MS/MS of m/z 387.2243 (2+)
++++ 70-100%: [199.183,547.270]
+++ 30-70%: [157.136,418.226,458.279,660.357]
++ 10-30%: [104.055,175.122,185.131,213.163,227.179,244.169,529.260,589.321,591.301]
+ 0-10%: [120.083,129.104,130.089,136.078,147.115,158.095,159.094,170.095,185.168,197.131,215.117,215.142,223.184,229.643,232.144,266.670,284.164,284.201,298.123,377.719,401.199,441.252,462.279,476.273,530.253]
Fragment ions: 104.055 = M immonium, 157.136 = a2, 158.095 = y1-17, 175.122 = y1, 185.131 = b2, 229.643 = y4^2, 284.164 = int PSV, 441.252 = y4-17, 458.279 = y4, 589.321 = y5, 660.357 = y6
Peptide: IAMPSVR - favoured, 70%; LAMPSVR - outside chance, 30%
Leucine and isoleucine cannot be told apart here.
Measured neutral mass: 772.434 Da

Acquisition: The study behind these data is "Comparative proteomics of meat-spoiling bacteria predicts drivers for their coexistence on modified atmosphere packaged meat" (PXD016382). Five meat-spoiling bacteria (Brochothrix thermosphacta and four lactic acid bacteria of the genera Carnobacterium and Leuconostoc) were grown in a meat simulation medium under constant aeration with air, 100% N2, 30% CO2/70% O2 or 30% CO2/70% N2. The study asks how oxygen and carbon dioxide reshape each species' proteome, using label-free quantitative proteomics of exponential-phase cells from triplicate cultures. The sample: material: bacterial cells; medium: meat simulation medium; time: exponential growth phase. The sample was digested using trypsin. Acquisition: HCD on Q Exactive HF-X.